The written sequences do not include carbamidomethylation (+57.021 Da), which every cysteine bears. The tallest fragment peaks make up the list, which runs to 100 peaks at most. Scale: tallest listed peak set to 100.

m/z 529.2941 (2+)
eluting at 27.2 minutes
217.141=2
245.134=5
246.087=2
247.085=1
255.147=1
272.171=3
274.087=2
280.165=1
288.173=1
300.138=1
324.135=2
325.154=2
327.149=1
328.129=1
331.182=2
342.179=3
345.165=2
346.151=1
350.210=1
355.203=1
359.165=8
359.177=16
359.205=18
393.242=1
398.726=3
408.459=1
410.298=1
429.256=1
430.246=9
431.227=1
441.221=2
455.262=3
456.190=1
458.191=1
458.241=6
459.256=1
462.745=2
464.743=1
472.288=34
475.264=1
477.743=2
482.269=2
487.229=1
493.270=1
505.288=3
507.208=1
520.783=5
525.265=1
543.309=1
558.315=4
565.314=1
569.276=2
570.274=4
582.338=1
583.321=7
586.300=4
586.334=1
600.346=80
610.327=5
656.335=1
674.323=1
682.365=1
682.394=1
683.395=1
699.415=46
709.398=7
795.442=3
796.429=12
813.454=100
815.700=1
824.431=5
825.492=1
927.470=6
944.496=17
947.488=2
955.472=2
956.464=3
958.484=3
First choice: LMNVQISPR (near certain, 99%)
Modified residues: none
Molecular formula: C45H80N14O13S
Precursor mass error: -1.3 ppm
Matched intensity: 79%
Source protein: Flagellar hook-associated protein 1 (flaN, A0A0H3C503)
Protein positions: 209-217
Observed mass: 1056.574 Da
Stretches of unproven order: P8-R9
Identified fragments:
b(2): 245.134
y(2)-17: 255.147
y(2): 272.171
a(3): 331.182
y(3)-17: 342.179
y(6)^2+: 350.210
b(3): 359.177
y(3): 359.205
a(4): 430.246
b(4)-17: 441.221
y(4)-17: 455.262
b(4): 458.241
y(4): 472.288
prec-17^2+: 520.783
b(5)-17: 569.276
y(5)-18: 582.338
y(5)-17: 583.321
b(5): 586.300
y(5): 600.346
b(6)-17: 682.365
y(6)-17: 682.394
y(6): 699.415
y(7)-18: 795.442
y(7)-17: 796.429
y(7): 813.454
y(8)-17: 927.470
y(8): 944.496

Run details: In terms of species, the sample is from Caulobacter vibrioides NA1000. Sample details: strain: NA1000; medium: PYE. The enzyme used for digestion was trypsin. Instrument for these spectra: timsTOF Pro.